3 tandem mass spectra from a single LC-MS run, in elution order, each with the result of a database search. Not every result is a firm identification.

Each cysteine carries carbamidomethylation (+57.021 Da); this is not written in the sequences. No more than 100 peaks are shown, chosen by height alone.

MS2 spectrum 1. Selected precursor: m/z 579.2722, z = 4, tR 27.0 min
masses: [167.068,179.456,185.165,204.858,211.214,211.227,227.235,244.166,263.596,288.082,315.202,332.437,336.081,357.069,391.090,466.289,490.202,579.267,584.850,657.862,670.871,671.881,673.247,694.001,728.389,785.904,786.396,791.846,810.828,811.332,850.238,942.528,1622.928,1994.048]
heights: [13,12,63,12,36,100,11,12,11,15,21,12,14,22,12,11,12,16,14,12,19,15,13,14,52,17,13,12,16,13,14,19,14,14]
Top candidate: GVDGDNDADDGDLLS(fo)TEKPKPK
How sure: 0.20
Close rivals: GVDGDNDADDGDLLST(fo)EKPKPK - 0.15; anything else - 0.65
The fragments leave the site open.
Explained peaks (top candidate):
244.166  y2
288.082  internal DGD
584.850  y10++
670.871  y12++
673.247  b7
728.389  y13++
785.904  y14++
942.528  y8

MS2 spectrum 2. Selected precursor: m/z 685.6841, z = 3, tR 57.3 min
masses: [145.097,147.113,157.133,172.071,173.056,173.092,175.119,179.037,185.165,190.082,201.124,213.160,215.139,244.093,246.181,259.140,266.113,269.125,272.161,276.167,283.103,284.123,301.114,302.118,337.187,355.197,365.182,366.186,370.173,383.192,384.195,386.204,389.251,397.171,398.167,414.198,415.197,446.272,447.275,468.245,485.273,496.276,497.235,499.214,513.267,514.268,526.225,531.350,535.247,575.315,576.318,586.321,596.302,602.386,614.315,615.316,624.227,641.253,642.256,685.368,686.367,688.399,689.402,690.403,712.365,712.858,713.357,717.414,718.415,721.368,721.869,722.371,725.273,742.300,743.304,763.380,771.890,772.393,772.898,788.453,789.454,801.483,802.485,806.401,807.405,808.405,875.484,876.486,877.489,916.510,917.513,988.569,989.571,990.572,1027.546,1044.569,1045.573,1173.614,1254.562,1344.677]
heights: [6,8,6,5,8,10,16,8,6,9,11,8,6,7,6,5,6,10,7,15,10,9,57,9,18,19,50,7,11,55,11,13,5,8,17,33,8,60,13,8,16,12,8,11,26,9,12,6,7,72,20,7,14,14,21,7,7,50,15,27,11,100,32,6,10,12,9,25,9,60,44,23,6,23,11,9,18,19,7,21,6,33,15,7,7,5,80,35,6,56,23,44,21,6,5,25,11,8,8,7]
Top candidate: N(deam)GQIVTPGNEQDILEGITR
How sure: 0.80
Close rivals: NGQ(deam)IVTPGNEQDILEGITR - 0.10
The fragments leave the site open.
Explained peaks (top candidate):
172.071  internal GN
173.056  b2
175.119  y1
185.165  internal IV-CO
201.124  internal VT
213.160  internal IV
215.139  internal IT
244.093  internal NE
259.140  y2-NH3
269.125  internal PGN
272.161  internal GIT
276.167  y2
283.103  b3-H2O
301.114  b3
302.118  b3 13C
355.197  internal VTPG
370.173  internal TPGN
386.204  a4
389.251  y3
397.171  b4-NH3
398.167  internal PGNE
414.198  b4
415.197  b4 13C
446.272  y4
447.275  y4 13C
485.273  a5
513.267  b5
514.268  b5 13C
526.225  internal PGNEQ
575.315  y5
576.318  y5 13C
586.321  a6
596.302  b6-H2O
614.315  b6
615.316  b6 13C
641.253  internal PGNEQD
642.256  internal PGNEQD 13C
688.399  y6
689.402  y6 13C
690.403  y6 13C2
712.365  y13-H2O++
712.858  y13-NH3++
713.357  y13-NH3++ 13C
721.368  y13++
721.869  y13++ 13C
722.371  y13++ 13C2
763.380  y14-NH3++
771.890  y14++
772.393  y14++ 13C
772.898  y14++ 13C2
801.483  y7
802.485  y7 13C
916.510  y8
917.513  y8 13C
1027.546  y9-NH3
1044.569  y9
1045.573  y9 13C
1173.614  y10
1254.562  b12
1344.677  y12

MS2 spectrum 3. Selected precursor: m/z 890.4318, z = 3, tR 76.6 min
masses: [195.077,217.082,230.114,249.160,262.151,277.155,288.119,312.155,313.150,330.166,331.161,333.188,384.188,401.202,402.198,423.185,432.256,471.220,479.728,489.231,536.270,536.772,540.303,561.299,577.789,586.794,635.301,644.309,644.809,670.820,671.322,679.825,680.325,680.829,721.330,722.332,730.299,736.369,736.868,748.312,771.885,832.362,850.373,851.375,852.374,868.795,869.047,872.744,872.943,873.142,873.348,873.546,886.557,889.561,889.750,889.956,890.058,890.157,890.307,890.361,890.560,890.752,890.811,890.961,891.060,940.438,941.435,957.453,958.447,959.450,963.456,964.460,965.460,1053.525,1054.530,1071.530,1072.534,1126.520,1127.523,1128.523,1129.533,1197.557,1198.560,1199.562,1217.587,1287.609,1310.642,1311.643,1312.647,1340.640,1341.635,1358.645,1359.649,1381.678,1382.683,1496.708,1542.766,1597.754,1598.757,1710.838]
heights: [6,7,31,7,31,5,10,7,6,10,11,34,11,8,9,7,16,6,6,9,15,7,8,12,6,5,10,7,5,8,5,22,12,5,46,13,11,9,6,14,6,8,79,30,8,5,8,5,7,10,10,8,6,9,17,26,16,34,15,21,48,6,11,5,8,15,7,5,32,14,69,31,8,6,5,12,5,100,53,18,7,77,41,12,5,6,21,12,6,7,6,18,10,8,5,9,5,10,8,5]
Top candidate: TQTASN(deam)GSPILTDALAYLECEVASR via the M+1 peak
How sure: 0.90
Close rivals: none
Modified residues: deamidation on N6; Formula: C112H182N30O43S; Cleavages seen: 19 of 24
Explained peaks:
217.082  internal TD
230.114  b2
249.160  internal YL-CO
262.151  y2
277.155  internal YL
288.119  internal TDA
312.155  internal LTD-H2O
313.150  b3-H2O
330.166  internal LTD
331.161  b3
333.188  y3
384.188  b4-H2O
401.202  internal LTDA
402.198  b4
432.256  y4
471.220  b5-H2O
489.231  b5
540.303  internal PILTD
561.299  y5
721.330  y6
722.332  y6 13C
730.299  b8-H2O
748.312  b8
832.362  y7-H2O
850.373  y7
851.375  y7 13C
852.374  y7 13C2
940.438  b10-H2O
941.435  b10-H2O 13C
958.447  b10
959.450  b10 13C
963.456  y8
964.460  y8 13C
965.460  y8 13C2
1053.525  b11-H2O
1054.530  b11-H2O 13C
1071.530  b11
1072.534  b11 13C
1126.520  y9
1127.523  y9 13C
1128.523  y9 13C2
1129.533  y9 13C3
1197.557  y10
1198.560  y10 13C
1199.562  y10 13C2
1287.609  b13
1310.642  y11
1311.643  y11 13C
1312.647  y11 13C2
1340.640  b14-H2O
1341.635  b14-H2O 13C
1358.645  b14
1359.649  b14 13C
1381.678  y12
1382.683  y12 13C
1496.708  y13
1542.766  b16
1597.754  y14
1598.757  y14 13C
1710.838  y15

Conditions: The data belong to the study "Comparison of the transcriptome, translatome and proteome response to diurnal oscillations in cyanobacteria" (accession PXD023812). Taxon: Synechocystis sp. PCC 6803 substr. GT-I. Digestion protease: trypsin. Run on Q Exactive HF, fragmented with HCD.